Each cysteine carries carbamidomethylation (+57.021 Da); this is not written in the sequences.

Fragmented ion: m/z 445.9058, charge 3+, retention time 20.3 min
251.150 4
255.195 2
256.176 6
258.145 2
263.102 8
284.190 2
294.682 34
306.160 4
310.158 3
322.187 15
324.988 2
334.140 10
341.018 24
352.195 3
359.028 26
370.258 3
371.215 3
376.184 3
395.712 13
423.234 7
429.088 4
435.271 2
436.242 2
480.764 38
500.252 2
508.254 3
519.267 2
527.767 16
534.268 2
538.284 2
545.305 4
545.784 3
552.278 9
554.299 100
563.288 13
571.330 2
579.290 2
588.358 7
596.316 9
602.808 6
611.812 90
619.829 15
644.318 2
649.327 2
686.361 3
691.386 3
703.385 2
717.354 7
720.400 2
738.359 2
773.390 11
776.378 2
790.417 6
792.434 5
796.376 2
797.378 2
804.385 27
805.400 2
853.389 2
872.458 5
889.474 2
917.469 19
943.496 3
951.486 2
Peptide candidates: {"IDFAVSDSIGRR": "99%"}
Chemical formula: C57H94N18O19; Calculated mass: 1334.6943 Da; Error: +1.0 ppm; Bond coverage: 6 of 11; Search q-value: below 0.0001; From protein: Threonine--tRNA ligase (thrS, Q1D6E3); Location: 473-484; Organism: Myxococcus xanthus; Measured neutral mass: 1334.696 Da; Order not shown by the fragments: A4-V5, S8-R12
Fragment annotation: {"y5": 588.358, "y5++": 294.682, "y6": 703.385, "y6++": 352.195, "y7": 790.417, "y7++": 395.712, "y9++": 480.764, "y10++": 554.299, "y11++": 611.812, "b3": 376.184, "y3-NH3": 371.215, "y5-NH3": 571.330, "y6-NH3": 686.361, "y7-NH3": 773.390, "y8-NH3": 872.458, "y8-H2O++": 436.242, "y9-NH3": 943.496, "y10-NH3++": 545.784, "y11-H2O++": 602.808, "int AVS": 258.145, "int DF": 263.102, "int DFA": 334.140}

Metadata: Sample organism: Myxococcus xanthus. Proteolysis was carried out with trypsin. Tandem mass spectra were obtained on Orbitrap Exploris 480 by means of HCD fragmentation.